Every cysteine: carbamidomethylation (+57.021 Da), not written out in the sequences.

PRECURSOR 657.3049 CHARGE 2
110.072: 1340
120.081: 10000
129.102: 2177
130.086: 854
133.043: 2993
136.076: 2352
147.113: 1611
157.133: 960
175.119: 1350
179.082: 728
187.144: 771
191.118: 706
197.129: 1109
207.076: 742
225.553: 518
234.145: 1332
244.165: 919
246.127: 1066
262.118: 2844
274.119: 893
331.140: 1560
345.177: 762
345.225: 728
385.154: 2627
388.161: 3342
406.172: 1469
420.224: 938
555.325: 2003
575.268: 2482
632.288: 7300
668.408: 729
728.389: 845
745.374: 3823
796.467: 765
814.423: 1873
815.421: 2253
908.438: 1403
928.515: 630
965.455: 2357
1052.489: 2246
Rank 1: (+43.01)-AFSGYLGPDESK
Certainty: strong
Could also be: none in contention
PTMs: carbamylation on the N-terminus | Elemental formula: C58H84N14O21 | Bonds covered: 8 of 11 | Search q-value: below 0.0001 | Taxon: Mus musculus | Order not shown by the fragments: A1-F2, P8-E10
Peak assignments: y1 = 147.113, y2 = 234.145, y5 = 575.268, y6 = 632.288, y7 = 745.374, y8 = 908.438, y9 = 965.455, y10 = 1052.489, b2 = 262.118, b4 = 406.172, y1-H2O = 129.102, y1-NH3 = 130.086, y3-H2O = 345.177, b3-H2O = 331.140, b4-H2O = 388.161, immonium F = 120.081, immonium Y = 136.076

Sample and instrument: Sample source (organism): Mus musculus. Sample details: strain: NIH3T3; material: cell lysate; extract: biotinylated 20(S)-hydroxycholesterol probe pulldown. Proteolysis: trypsin. Fragmentation = HCD.